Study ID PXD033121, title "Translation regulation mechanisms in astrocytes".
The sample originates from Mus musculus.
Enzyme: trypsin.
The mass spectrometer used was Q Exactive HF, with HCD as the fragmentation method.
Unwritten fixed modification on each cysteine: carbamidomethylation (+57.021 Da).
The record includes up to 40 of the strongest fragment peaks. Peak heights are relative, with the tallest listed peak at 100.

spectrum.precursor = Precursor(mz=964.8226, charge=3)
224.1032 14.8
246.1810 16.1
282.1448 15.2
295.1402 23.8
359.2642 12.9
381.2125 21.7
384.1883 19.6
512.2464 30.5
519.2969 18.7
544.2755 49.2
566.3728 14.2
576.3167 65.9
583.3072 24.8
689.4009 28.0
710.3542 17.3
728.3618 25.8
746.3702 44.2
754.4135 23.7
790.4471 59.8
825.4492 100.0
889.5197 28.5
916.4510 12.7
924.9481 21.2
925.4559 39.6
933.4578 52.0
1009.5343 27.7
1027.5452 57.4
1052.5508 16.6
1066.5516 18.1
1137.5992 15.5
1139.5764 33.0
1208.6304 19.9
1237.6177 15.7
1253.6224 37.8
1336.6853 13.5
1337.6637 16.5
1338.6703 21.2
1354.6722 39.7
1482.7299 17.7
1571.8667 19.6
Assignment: no peptide assigned
Observed mass: 2891.446 Da